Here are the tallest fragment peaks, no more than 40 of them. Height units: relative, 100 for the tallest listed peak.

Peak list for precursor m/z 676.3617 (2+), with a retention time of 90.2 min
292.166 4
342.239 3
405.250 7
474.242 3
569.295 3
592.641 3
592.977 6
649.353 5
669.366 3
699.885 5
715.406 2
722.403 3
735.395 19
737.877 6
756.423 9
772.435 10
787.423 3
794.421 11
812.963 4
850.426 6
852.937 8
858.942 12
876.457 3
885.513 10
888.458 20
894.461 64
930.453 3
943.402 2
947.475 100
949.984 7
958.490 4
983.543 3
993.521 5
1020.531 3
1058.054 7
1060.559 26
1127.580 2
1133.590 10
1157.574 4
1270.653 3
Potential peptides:
  YKIPDWFLNR: 0.80
Peak assignments:
y7	947.475
y8	1060.559
y5	735.395
b3	405.250
y6	850.426
b2	292.166
y7++	474.242
y7-NH3	930.453

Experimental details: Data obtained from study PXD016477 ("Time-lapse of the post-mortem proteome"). The sample was prepared from Mus musculus. This study follows the proteome of the mouse mandible (dentary) through post-mortem time to see which cellular pathways persist or change after death. Dentaries from adult male mice kept at 21 °C after death were collected at 1, 3, 6, 24, 96, 168 and 720 h post-mortem, with three or four dentaries per time point, and compared by label-free spectral counting. The sample: strain: CBB6F1; material: mandible (dentary); genotype: wild type; treatment: post-mortem at 21 °C; time: 24 h post-mortem. Cleaved with trypsin. Spectra from Q Exactive.